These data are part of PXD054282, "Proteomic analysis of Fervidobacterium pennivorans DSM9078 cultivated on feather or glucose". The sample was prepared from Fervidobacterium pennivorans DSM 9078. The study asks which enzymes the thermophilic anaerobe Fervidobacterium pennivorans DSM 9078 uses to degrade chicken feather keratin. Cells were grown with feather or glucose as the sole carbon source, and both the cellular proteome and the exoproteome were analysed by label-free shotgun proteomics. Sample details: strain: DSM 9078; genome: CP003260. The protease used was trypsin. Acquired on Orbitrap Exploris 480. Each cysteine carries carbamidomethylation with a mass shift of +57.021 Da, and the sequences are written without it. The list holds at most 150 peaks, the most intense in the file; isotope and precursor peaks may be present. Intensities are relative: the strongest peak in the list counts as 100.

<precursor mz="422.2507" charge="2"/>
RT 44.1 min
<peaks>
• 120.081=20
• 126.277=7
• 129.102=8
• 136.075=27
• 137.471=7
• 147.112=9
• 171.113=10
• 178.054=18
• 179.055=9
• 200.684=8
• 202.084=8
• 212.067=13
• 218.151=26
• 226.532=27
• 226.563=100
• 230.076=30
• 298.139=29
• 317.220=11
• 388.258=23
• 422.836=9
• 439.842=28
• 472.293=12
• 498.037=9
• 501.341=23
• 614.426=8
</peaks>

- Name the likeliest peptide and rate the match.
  {"DNILAVAK": "99%"}

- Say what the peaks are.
  147.112: y1; 218.151: y2; 317.220: y3; 388.258: y4; 501.341: y5; 614.426: y6; 230.076: b2; 129.102: y1-H2O; 212.067: b2-H2O; 202.084: a2

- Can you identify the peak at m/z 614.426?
  The peak at m/z 614.426 is assigned to y6, which represents the last 6 residues (ILAVAK), charge 1+.

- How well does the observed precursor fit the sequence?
  Calculated m/z: 422.2504; error: +0.8 ppm.

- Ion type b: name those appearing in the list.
  b2.